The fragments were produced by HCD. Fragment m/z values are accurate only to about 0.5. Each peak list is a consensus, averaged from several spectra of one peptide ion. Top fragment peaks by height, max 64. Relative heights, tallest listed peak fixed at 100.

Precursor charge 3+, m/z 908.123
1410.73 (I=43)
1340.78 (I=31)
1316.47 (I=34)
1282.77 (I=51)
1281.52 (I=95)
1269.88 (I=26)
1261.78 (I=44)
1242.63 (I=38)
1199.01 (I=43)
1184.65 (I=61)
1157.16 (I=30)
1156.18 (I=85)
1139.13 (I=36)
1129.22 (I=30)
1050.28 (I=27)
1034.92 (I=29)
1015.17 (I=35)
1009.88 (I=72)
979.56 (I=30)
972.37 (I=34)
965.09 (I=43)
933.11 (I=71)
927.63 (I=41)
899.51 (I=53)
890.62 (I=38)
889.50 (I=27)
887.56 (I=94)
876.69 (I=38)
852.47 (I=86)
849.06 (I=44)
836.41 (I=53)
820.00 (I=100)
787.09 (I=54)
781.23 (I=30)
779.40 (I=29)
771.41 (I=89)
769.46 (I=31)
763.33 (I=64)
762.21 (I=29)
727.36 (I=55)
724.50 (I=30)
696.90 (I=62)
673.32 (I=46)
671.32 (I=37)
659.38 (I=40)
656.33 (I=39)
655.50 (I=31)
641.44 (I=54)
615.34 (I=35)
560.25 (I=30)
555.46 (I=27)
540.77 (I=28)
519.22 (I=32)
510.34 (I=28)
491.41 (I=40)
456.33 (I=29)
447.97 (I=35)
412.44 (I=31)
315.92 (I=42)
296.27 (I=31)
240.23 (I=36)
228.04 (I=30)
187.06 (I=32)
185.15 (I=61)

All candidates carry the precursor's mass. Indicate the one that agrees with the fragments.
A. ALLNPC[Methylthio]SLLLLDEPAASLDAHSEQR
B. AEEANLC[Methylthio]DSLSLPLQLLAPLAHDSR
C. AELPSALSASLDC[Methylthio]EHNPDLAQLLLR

Candidate A. Matched b and y ions per candidate: 15 for A, 2 for B and 4 for C.

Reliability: near certain
Annotation:
m/z 185.15: b2
m/z 519.22: y4
m/z 641.44: y12++
m/z 656.33: y5
m/z 727.36: y6
m/z 763.33: y14++
m/z 771.41: y21+++
m/z 820.00: y15++
m/z 876.69: y16++
m/z 933.11: y17++
m/z 1156.18: y21++
m/z 1184.65: y11
m/z 1269.88: y23++
m/z 1281.52: y12
m/z 1410.73: y13